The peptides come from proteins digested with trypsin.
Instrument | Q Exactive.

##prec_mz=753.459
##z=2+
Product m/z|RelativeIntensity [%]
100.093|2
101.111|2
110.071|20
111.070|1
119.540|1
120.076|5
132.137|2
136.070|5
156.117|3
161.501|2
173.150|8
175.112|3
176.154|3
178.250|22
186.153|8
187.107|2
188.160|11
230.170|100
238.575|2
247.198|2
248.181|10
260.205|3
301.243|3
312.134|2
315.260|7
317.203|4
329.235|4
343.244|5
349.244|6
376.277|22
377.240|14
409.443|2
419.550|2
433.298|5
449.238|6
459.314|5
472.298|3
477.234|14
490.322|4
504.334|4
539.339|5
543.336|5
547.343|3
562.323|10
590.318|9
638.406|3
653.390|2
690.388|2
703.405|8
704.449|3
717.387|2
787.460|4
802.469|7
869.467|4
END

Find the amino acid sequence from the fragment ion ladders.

The precursor at m/z 753.459 with charge 2+ has a neutral mass of 1504.903 Da.

y ions in order from the C-terminus, measured from water plus a proton (19.018):
y1 376.277: +357.259 = K(+229.16)
y2 433.298: +57.021 = G
y3 504.334: +71.036 = A
y5 704.449: +200.115 = a mass that would fit L/I + S, or T + V
Mass difference, last y ion to MH+: 801.46 = a gap of unknown composition

b ladder, read from the N-terminal end, beginning with a proton (1.007):
b1 317.203: +316.196 = S with the terminal +229.16
b2 477.234: +160.031 = C(+57.02)
b3 590.318: +113.084 = L/I
b4 703.405: +113.087 = L/I
b5 802.469: +99.064 = V

Partial sequence: (tmt)-SC(cam)LLV{200.115}AGK(tmt). Mass does not tell L from I, so L stands for either.

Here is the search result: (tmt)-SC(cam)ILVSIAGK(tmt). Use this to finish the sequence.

The gap of 200.115 is SI, calculated 200.116.
Peptide mass: 1504.905 Da (calculated).

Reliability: 99%
Assigned peaks: 376.277 y1, 433.298 y2, 504.334 y3, 704.449 y5, 317.203 b1, 477.234 b2, 590.318 b3, 703.405 b4, 802.469 b5, 449.238 a2, 562.323 a3, 230.170 cleaved tag